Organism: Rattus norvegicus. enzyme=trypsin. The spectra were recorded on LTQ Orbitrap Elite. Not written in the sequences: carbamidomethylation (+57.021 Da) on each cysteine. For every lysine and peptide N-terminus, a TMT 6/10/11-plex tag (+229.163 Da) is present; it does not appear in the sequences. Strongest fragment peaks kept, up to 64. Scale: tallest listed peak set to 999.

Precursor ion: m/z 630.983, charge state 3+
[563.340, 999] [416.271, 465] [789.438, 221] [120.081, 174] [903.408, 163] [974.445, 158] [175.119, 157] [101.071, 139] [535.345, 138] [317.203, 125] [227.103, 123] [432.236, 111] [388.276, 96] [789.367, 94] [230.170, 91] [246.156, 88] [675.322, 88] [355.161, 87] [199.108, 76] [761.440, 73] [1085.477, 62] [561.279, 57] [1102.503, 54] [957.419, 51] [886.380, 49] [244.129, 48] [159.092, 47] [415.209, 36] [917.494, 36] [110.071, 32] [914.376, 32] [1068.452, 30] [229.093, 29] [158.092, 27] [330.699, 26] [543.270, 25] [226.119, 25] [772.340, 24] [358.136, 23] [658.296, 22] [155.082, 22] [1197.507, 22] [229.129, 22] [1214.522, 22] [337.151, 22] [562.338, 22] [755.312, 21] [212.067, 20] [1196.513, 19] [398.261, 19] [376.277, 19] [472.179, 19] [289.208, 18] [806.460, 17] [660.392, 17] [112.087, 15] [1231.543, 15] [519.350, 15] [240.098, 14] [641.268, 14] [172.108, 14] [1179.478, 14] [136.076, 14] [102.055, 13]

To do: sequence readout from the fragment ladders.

The precursor sits at m/z 630.983 with charge 3+, so the neutral mass is 1889.927 Da.

Beginning at water plus a proton (19.018), read the y ions from the C-terminus:
y1 175.119: +156.101 = R
y2 246.156: +71.037 = A
y3 432.236: +186.080 = W
y4 561.279: +129.043 = E
y5 675.322: +114.043 = N
y6 789.367: +114.045 = N
y7 903.408: +114.041 = N
y8 974.445: +71.037 = A
y9 1102.503: +128.058 = Q
y10 1231.543: +129.040 = E
From the final y ion to the whole peptide (MH+): 659.39 = an open gap

b ladder, read from the N-terminal end, beginning with a proton (1.007):
b1 317.203: +316.196 = S with the terminal +229.16
b2 416.271: +99.068 = V
b3 563.340: +147.069 = F
b4 660.392: +97.052 = P
b5 789.438: +129.046 = E
b6 917.494: +128.056 = Q

Peptide matched to the spectrum: SVFPEQANNNEWAR, computed mass 1889.922 Da.

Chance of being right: 99%
Peak annotations: immonium Q 101.071 | immonium E 102.055 | immonium R-NH3 112.087 | immonium F 120.081 | y1-NH3+ 158.092 | immonium W 159.092 | y1+ 175.119 | int. PE-CO 199.108 | int. PE 227.103 | int. NN 229.093 | y2-NH3+ 229.129 | tag ion 230.170 | y2+ 246.156 | a1+ 289.208 | b1+ 317.203 | int. PEQ-H2O 337.151 | int. PEQ 355.161 | int. NNE 358.136 | a2+ 388.276 | b2-H2O+ 398.261 | y3-NH3+ 415.209 | b2+ 416.271 | y3+ 432.236 | int. NNNE 472.179 | a3+ 535.345 | y4-H2O+ 543.270 | y4+ 561.279 | b3+ 563.340 | y5-NH3+ 658.296 | b4+ 660.392 | y5+ 675.322 | a5+ 761.440 | y6-NH3+ 772.340 | y6+ 789.367 | b5+ 789.438 | y7-NH3+ 886.380 | y7+ 903.408 | b6+ 917.494 | y8-NH3+ 957.419 | y8+ 974.445 | y9-NH3+ 1085.477 | y9+ 1102.503 | y10-NH3+ 1214.522 | y10+ 1231.543